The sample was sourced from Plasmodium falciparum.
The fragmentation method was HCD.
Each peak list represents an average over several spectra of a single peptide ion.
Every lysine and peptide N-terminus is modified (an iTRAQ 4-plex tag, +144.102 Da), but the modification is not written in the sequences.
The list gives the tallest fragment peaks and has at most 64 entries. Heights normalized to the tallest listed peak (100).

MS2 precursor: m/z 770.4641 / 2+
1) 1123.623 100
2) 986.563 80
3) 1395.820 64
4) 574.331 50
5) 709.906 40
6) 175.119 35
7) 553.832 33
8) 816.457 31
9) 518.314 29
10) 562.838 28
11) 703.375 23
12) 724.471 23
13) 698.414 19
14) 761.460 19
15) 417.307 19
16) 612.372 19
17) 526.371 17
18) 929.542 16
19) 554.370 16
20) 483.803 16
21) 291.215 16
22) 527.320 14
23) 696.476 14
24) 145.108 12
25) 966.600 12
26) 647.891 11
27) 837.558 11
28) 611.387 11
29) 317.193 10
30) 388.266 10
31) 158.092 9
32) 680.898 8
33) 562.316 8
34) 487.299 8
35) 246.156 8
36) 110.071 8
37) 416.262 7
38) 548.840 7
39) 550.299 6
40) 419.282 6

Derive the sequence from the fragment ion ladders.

The 2+ precursor at m/z 770.4641 corresponds to a neutral mass of 1538.914 Da.

y ions, from the C-terminus, starting at water plus a proton (19.018):
y1 175.119: +156.101 = R
y2 246.156: +71.037 = A
y3 317.193: +71.037 = A
y4 416.262: +99.069 = V
y5 487.299: +71.037 = A
y6 574.331: +87.032 = S
y7 703.375: +129.044 = E
y8 816.457: +113.082 = L/I
y9 929.542: +113.085 = L/I
y10 986.563: +57.021 = G
y11 1123.623: +137.060 = H
Final y -> MH+: 416.30 = K(+144.10) with the terminal +144.10

b series (read from the N-terminus; start 1.007, a proton):
b1 417.307: +416.300 = K(+144.10) with the terminal +144.10
b2 554.370: +137.063 = H
b3 611.387: +57.017 = G
b4 724.471: +113.084 = L/I
b5 837.558: +113.087 = L/I
b6 966.600: +129.042 = E

The match is KHGLLESAVAAR (calculated mass 1538.914 Da). The steps do not tell L from I, so the letters chosen there are not shown by the ladders.

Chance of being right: 99%
Marked peaks: 110.071 = Imm-H; 145.108 = cleaved tag; 158.092 = y1-NH3; 175.119 = y1; 246.156 = y2; 317.193 = y3; 416.262 = y4; 417.307 = b1; 483.803 = b6^2; 487.299 = y5; 518.314 = b7-H2O^2; 526.371 = a2; 527.320 = b7^2; 553.832 = b8-H2O^2; 554.370 = b2; 562.316 = y11^2; 562.838 = b8^2; 574.331 = y6; 611.387 = b3; 612.372 = b9^2; 647.891 = b10^2; 696.476 = a4; 703.375 = y7; 724.471 = b4; 761.460 = parent-H2O^2; 816.457 = y8; 837.558 = b5; 929.542 = y9; 966.600 = b6; 986.563 = y10; 1123.623 = y11